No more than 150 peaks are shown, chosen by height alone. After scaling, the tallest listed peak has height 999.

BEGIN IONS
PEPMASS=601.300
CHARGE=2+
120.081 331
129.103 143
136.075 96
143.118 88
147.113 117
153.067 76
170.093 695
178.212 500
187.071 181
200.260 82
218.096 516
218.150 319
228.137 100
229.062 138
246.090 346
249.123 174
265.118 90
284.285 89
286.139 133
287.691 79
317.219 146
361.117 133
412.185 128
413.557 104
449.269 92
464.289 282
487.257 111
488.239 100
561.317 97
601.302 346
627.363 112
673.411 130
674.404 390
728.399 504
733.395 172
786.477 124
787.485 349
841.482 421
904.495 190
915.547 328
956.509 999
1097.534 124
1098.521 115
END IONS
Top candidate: NMDITYFVAK
ID confidence: near certain
Lower-ranked matches: none close
Modified residues: none
Chemical formula: C55H84N12O16S
Theoretical neutral mass: 1200.5849 Da
Intensity explained: 52%
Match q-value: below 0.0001
From protein: FERM, ARHGEF and pleckstrin domain-containing protein 1-like (LOC113493045, A0A7E5VEA4)
Order taken from the database: N1-M2, T5-Y6
Fragment ions: 956.509 = y8, 218.096 = a2, 728.399 = y6, 841.482 = y7, 246.090 = b2, 601.302 = prec++, 120.081 = immonium F, 218.150 = y2, 464.289 = y4, 317.219 = y3, 129.103 = y1-H2O, 229.062 = b2-NH3, 361.117 = b3, 412.185 = int. TYF, 147.113 = y1, 136.075 = immonium Y, 265.118 = int. TY

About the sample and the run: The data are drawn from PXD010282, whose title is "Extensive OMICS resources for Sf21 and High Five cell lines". The study covers Spodoptera frugiperda and Trichoplusia ni. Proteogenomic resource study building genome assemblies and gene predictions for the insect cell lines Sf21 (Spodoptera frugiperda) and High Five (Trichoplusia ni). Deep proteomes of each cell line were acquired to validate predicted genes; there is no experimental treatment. Conditions of this sample: strain: High Five; material: cells; extract: tryptic peptides, high pH reversed-phase prefractionated; method: MaxQuant Andromeda peak list, HCD FTMS. The digest was prepared with trypsin. Fragments with a clear isotope pattern were recalculated as singly charged ions.